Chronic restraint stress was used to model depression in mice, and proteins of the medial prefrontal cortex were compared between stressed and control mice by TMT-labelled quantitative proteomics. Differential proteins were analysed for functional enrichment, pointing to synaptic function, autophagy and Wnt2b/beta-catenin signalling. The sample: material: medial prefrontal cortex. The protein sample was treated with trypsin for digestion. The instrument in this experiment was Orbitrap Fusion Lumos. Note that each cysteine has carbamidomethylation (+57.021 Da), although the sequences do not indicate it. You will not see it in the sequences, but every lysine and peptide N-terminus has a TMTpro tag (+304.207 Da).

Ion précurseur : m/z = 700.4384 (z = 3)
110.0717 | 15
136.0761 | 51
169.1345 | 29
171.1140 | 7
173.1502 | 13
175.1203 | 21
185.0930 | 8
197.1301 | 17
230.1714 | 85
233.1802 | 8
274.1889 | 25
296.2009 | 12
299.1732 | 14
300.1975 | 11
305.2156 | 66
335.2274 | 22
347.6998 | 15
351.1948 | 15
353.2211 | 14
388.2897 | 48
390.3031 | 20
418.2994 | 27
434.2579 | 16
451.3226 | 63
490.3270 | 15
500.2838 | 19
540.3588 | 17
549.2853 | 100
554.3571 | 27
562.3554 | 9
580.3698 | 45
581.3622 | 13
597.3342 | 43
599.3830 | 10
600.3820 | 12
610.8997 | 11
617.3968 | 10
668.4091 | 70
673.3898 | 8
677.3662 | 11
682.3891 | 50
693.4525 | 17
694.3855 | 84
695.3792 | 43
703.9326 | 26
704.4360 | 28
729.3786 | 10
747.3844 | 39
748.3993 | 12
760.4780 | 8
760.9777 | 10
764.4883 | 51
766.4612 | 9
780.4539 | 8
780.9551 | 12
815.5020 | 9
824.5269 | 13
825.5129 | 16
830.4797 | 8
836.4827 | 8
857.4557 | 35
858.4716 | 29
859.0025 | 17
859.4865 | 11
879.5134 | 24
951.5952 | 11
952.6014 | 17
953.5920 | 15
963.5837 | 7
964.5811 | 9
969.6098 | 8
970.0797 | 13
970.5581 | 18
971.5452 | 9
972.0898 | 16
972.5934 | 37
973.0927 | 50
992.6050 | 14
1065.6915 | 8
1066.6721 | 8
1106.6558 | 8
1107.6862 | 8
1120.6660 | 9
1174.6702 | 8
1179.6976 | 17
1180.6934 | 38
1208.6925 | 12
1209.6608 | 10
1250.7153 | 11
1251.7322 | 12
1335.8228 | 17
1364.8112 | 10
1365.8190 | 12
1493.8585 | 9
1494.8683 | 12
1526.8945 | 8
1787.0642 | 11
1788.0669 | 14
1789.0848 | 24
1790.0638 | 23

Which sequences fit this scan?
LKEQLDALEK (0.99)

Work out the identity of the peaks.
305.22,tag ion
390.30,a1
418.30,b1
451.32,y1
490.33,b3(2+)
554.36,b4(2+)
562.36,y2-H2O
580.37,y2
610.90,b5(2+)
668.41,b6(2+)
693.45,y3
703.93,b7(2+)
704.44,b7(2+)+i
760.48,b8(2+)
760.98,b8(2+)+i
764.49,y4
879.51,y5
992.61,y6
1120.67,y7
1335.82,b6

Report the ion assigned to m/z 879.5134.
m/z 879.5134 is assigned as y5, that is, the last 5 residues (DALEK), charge 1+.